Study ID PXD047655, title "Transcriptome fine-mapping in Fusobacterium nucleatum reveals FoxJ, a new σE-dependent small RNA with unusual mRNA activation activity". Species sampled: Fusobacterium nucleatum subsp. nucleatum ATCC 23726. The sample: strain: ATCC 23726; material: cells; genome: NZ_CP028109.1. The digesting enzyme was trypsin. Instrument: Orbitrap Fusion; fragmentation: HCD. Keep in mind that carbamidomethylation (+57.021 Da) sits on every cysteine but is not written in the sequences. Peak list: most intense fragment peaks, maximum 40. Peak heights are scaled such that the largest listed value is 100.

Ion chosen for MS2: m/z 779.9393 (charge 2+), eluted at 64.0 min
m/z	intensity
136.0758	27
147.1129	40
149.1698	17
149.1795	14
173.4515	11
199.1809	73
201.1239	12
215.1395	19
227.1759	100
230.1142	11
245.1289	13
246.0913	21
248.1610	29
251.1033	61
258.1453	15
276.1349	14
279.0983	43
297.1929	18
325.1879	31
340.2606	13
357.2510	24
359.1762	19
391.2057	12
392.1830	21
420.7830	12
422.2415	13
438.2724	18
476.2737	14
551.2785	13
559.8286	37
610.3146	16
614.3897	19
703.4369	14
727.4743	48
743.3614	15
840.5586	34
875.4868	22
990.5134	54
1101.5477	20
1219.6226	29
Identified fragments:
m/z 147.1129: y1 +K
m/z 248.1610: y2 +T
m/z 476.2737: y4 +EV
m/z 703.4369: y6 +KV
m/z 875.4868: y8 +GD
m/z 990.5134: y9 +N(+0.98)
m/z 1219.6226: y11 +TQ
m/z 610.3146: y11++
m/z 227.1759: b2 +IL
m/z 340.2606: b3 +L
m/z 1101.5477: y10-NH3
m/z 551.2785: y10-NH3++
m/z 199.1809: a2
m/z 201.1239: int(VT)
m/z 215.1395: int(LT)
m/z 230.1142: int(TQ)
Best match: ILLTQN(+0.98)GDKVEVTK
Probability: 99%
Precursor mass error: +1.7 ppm | Matched intensity: 46% | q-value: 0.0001 | Protein match: Ribonuclease J (rnj, D5RD58)